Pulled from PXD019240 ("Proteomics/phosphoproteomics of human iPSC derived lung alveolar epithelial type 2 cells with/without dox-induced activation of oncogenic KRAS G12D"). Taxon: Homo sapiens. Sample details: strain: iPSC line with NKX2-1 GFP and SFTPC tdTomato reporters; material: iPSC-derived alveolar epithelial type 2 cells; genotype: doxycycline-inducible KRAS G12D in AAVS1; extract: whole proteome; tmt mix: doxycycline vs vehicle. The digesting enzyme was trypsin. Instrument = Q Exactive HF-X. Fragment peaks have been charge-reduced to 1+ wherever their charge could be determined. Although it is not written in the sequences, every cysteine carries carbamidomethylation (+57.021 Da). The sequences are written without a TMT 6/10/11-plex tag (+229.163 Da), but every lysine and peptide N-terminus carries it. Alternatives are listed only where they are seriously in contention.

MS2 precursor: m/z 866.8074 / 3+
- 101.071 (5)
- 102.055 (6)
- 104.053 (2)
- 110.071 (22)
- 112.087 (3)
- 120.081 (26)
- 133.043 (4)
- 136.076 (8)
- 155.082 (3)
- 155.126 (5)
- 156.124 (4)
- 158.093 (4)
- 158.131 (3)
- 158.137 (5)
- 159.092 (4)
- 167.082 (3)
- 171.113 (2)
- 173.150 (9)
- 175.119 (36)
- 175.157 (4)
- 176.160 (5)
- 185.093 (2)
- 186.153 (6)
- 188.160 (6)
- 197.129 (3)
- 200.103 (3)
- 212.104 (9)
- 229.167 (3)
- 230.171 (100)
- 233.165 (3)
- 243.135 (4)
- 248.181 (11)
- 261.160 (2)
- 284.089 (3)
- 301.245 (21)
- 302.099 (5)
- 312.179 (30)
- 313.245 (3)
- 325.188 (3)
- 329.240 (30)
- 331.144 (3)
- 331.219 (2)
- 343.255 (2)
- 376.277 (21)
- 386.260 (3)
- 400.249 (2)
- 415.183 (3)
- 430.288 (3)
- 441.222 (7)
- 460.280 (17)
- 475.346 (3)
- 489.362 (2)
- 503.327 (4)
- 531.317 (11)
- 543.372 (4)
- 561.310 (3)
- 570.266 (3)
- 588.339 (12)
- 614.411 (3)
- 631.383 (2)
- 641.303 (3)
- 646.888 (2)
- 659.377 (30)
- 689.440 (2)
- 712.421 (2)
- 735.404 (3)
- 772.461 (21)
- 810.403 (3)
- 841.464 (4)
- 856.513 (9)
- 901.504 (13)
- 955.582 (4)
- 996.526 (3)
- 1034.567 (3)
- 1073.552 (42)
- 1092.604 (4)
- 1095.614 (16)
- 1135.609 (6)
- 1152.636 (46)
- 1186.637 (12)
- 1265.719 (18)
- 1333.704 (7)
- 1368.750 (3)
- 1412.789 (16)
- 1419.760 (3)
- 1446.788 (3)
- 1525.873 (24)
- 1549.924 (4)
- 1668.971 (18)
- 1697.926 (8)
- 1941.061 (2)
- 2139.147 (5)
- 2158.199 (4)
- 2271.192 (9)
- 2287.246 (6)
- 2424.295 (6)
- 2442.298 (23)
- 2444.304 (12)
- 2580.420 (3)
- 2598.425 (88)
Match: VMAGALEGDIFIGPKAEEHR
Confidence in the match: 85%
Could also be: VMAGALEGDLFIGPKAEEHR (confidence 15%)
I/L variants: identical fragment masses.
Elemental formula: C110[13C]8H190N28[15N]2O33S
Theoretical neutral mass: 2597.4041 Da
Mass error: -1.4 ppm
Explained intensity: 73%
Bond coverage: 17 of 19
Neutral mass: 2597.400 Da
Annotated peaks (top candidate):
- imm. E, 102.055
- imm. M, 104.053
- imm. H, 110.071
- imm. R-NH3, 112.087
- imm. F, 120.081
- internal GP, 155.082
- y1-NH3, 158.093
- internal IG, 171.113
- y1, 175.119
- internal AGA, 200.103
- whole tag, 230.171
- internal IF-CO, 233.165
- internal LE, 243.135
- internal IF, 261.160
- internal EGD-H2O, 284.089
- a1, 301.245
- internal EGD, 302.099
- y2, 312.179
- b1, 329.240
- internal MAGA, 331.144
- internal LEGD, 415.183
- y3, 441.222
- b2, 460.280
- a3, 503.327
- b3, 531.317
- y4, 570.266
- b4, 588.339
- a5, 631.383
- y5, 641.303
- b5, 659.377
- b6, 772.461
- b7, 901.504
- y17²⁺, 1034.567
- b9, 1073.552
- y7, 1095.614
- y8, 1152.636
- b10, 1186.637
- y9, 1265.719
- b11, 1333.704
- y10, 1412.789
- b12, 1446.788
- y11, 1525.873
- y13, 1697.926
- y18, 2139.147
- b17, 2158.199
- b18, 2287.246
- b19, 2424.295
- precursor, 2598.425